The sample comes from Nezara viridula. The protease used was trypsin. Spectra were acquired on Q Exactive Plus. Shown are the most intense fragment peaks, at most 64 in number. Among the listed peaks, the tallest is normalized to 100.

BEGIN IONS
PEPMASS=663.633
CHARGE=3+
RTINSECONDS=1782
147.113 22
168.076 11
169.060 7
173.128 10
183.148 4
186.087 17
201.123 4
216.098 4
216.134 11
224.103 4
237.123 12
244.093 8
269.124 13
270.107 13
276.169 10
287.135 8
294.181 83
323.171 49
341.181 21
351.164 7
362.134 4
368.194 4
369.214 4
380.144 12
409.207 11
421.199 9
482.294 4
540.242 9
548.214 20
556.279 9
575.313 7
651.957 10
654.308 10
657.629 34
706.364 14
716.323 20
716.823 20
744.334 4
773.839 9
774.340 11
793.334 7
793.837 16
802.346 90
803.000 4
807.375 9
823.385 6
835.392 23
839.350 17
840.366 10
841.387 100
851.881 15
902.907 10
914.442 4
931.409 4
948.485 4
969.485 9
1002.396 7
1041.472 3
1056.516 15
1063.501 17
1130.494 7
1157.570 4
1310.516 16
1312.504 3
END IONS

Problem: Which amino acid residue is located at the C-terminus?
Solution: Lysine (K)

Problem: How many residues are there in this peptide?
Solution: The peptide has 18 residues.

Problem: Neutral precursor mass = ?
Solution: 1987.877 Da, obtained as 3 × (m/z − 1.00728).

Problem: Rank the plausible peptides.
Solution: QGTVGDC[+57.0215]NTSKPGMFDFK (secure, 99%)

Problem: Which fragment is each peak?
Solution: 147.113 is y1, 168.076 is b2-H2O, 169.060 is b2-NH3, 173.128 is int TV-CO, 186.087 is b2, 201.123 is int TV, 216.098 is int NT, 216.134 is int SK, 269.124 is b3-H2O, 270.107 is b3-NH3, 276.169 is y2-H2O, 287.135 is b3, 294.181 is y2, 368.194 is b4-H2O, 409.207 is y3, 421.199 is y7^2, 540.242 is b6-H2O, 548.214 is int PGMFD, 556.279 is y4, 657.629 is precursor-H2O^3, 716.323 is y12^2, 716.823 is y12^2 M+1, 744.334 is y6, 773.839 is y13^2, 774.340 is y13^2 M+1, 793.334 is y14-H2O^2, 793.837 is y14-NH3^2, 802.346 is y14^2, 823.385 is y7-H2O, 839.350 is b16-H2O^2, 841.387 is y7, 851.881 is y15^2, 969.485 is y8, 1002.396 is b10-H2O, 1056.516 is y9, 1130.494 is b11-H2O, 1157.570 is y10

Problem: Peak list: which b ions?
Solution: b2 and b3.

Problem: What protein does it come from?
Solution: ACB domain-containing protein (NEZAVI_LOCUS6538, A0A9P0H6T8), residues 35 to 52.

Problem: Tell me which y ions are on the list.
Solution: y1, y2, y3, y4, y6, y7, y8, y9, y10, y12, y13, y14 and y15.